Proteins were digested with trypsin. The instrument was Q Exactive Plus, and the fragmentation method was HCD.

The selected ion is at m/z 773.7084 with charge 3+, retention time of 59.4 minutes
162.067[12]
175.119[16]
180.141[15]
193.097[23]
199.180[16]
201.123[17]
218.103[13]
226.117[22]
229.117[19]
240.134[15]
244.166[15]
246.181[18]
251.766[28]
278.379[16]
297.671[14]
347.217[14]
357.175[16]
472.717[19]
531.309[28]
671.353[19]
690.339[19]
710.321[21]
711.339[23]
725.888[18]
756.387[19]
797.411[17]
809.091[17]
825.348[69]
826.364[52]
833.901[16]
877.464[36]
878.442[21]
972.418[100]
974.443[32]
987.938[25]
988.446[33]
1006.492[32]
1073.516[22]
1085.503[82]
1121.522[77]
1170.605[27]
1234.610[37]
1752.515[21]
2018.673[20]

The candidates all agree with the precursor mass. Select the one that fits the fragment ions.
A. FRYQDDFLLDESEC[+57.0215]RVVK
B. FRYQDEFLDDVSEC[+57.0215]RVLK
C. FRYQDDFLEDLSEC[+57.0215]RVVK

Answer: A
Ion types: b and y; matched: 10 for A, 1 for B and 8 for C.

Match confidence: near certain
Peak assignments:
- LD-CO internal, 201.12
- LD internal, 229.12
- y2, 246.18
- b5, 710.32
- b6, 825.35
- y7, 877.46
- b7, 972.42
- b15(2+), 987.94
- b15(2+) isotope, 988.45
- y8, 1006.49
- b8, 1085.50
- y9, 1121.52
- y10, 1234.61